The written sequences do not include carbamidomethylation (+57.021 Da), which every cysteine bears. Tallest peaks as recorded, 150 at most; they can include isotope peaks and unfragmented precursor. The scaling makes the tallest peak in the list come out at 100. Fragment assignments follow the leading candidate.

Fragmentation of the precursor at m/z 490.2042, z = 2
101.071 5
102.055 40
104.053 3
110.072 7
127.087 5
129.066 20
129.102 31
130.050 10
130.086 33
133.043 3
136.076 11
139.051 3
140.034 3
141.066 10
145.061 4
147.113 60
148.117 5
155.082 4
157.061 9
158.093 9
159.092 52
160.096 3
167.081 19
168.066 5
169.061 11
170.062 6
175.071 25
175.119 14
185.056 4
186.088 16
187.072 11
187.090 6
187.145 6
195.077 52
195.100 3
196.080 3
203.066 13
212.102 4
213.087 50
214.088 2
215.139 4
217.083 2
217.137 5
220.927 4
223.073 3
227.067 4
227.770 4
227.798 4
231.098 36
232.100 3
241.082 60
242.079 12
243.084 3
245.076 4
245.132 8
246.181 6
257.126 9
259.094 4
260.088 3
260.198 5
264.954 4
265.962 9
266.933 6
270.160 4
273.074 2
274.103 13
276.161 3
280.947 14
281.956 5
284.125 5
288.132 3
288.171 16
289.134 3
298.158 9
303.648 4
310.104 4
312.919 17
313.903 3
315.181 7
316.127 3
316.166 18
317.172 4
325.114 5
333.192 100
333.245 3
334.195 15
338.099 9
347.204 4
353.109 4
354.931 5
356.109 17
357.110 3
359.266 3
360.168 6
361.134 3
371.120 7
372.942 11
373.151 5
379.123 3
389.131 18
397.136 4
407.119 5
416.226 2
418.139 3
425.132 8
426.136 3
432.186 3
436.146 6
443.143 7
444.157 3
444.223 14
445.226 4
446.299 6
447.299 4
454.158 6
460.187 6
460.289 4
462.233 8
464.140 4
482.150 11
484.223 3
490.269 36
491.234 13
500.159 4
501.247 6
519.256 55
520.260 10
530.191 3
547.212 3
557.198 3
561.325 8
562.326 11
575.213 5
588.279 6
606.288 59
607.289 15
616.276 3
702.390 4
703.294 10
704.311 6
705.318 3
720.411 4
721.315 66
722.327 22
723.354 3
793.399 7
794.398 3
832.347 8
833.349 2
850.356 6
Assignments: a1 = 102.055, y1-H2O = 129.102, y1-NH3 = 130.086, internal SG = 145.061, y1 = 147.113, y1 isotope = 148.117, immonium W = 159.092, immonium W isotope = 160.096, internal GE-H2O = 169.061, internal DS-CO = 175.071, internal DS-H2O = 185.056, internal GE = 187.072, internal DS = 203.066, internal ED-CO = 217.083, internal ED-H2O = 227.067, a2 = 231.098, a2 isotope = 232.100, b2-H2O = 241.082, internal DSG-H2O = 242.079, internal DSG-H2O isotope = 243.084, internal ED = 245.076, b2 = 259.094, internal DSG = 260.088, internal SGE = 274.103, internal EW-CO = 288.132, y5++ = 303.648, y2-H2O = 315.181, internal EW = 316.127, y2-NH3 = 316.166, y2-NH3 isotope = 317.172, y2 = 333.192, y2 isotope = 334.195, b3-H2O = 356.109, b3-H2O isotope = 357.110, internal GEW = 373.151, internal EDSG = 389.131, b4-H2O = 443.143, y3-H2O = 444.223, y3-H2O isotope = 445.226, y3 = 462.233, b5-H2O = 500.159, y4-H2O = 501.247, y4 = 519.256, y4 isotope = 520.260, y5-H2O = 588.279, y5 = 606.288, y5 isotope = 607.289, y6 = 721.315, y7-H2O = 832.347, y7-H2O isotope = 833.349, y7 = 850.356
Leading candidate: EEDSGEWK (confident)
Calculated mass: 978.3931 Da
Bond coverage: 7 of 7
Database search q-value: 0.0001
Source protein: Myomesin 2 (Myom2, Q14BI5)
Location: 853-860
Taxon: Mus musculus
Observed mass: 978.394 Da
Order not fixed by the main ion series: none

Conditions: Biological source: Mus musculus. Sample details: strain: PWK/PhJ; material: heart. Digest: trypsin. Tandem mass spectra were obtained on Orbitrap Exploris 480 by means of HCD fragmentation.